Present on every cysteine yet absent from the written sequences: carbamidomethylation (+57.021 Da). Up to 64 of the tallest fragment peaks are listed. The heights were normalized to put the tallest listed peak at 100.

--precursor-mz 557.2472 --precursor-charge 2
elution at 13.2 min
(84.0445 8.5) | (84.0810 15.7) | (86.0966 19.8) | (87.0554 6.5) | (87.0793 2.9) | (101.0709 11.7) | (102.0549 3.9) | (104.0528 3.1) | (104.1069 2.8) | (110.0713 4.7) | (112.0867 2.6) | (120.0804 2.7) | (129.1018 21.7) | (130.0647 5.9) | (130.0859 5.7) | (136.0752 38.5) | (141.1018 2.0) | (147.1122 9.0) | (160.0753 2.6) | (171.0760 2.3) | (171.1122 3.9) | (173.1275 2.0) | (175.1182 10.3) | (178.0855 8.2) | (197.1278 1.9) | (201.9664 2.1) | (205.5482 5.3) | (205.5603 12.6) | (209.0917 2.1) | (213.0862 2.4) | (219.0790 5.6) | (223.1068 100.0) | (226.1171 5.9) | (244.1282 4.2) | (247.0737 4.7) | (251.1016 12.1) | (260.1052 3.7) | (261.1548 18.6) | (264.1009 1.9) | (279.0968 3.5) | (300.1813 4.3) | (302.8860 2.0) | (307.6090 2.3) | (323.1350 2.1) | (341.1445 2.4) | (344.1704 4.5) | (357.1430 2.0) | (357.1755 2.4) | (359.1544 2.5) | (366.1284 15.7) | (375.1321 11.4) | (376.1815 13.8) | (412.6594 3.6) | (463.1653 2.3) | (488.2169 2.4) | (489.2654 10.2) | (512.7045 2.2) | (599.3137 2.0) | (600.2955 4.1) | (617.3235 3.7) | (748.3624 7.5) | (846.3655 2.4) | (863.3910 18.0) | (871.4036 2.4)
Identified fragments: y_1 = 147.1122, y_2 = 261.1548, y_3 = 376.1815, y_4 = 489.2654, y_5 = 617.3235, y_6 = 748.3624, y_7 = 863.3910, b_2 = 251.1016, b_3 = 366.1284, y_1-H2O = 129.1018, y_1-NH3 = 130.0859, y_2-NH3 = 244.1282, y_3-NH3 = 359.1544, y_5-H2O = 599.3137, y_5-NH3 = 600.2955, y_7-NH3 = 846.3655, a_2 = 223.1068, int DM-CO = 219.0790, int DM = 247.0737, int MQ = 260.1052, int YD = 279.0968, int QID = 357.1755, int DMQ = 375.1321, int DMQI = 488.2169, imm Q-NH3 = 84.0445, imm K-NH3 = 84.0810, imm L/I = 86.0966, imm N = 87.0554, imm Q = 101.0709, imm M = 104.0528, imm Y = 136.0752
Plausible peptides:
  SYDMQIDNK (confidence 0.99)
Mods: none | Calculated mass: 1112.4808 Da | Error: -0.9 ppm | Matched intensity: 76% | Bond coverage: 7 of 8 | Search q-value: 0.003 | Protein match: Methylcrotonoyl-CoA carboxylase subunit alpha, mitochondrial (Mccc1, Q99MR8) | Taxon: Mus musculus | Measured neutral mass: 1112.480 Da | Order not shown by the fragments: S1-Y2

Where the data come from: Sample source (organism): Mus musculus. The sample: genotype: wild type; treatment: anti-MCCA antibody pull-down. The peptides result from digestion with trypsin. MS/MS on Q Exactive, fragmentation by HCD.